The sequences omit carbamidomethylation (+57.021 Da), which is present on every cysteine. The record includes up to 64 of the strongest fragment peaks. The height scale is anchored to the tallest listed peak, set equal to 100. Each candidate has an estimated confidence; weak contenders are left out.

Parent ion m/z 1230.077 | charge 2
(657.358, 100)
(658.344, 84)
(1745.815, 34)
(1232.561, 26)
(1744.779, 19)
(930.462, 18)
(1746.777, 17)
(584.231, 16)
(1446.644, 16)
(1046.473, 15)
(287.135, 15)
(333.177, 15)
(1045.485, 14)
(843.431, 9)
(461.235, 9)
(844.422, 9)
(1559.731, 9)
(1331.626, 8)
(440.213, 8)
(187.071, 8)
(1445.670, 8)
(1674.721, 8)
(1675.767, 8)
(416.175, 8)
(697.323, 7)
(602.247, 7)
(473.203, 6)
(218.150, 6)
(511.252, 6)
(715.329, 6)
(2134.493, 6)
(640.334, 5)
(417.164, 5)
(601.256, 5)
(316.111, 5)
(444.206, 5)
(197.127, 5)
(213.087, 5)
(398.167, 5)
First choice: no reliable match

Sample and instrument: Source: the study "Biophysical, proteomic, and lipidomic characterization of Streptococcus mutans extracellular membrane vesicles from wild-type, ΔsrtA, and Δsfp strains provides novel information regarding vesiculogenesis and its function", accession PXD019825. Sample source (organism): Streptococcus mutans serotype C. Conditions of this sample: material: cytoplasmic membrane; medium: Terleckyj defined medium; genotype: srtA deletion. The enzyme used for digestion was trypsin. MS instrument: Q Exactive HF.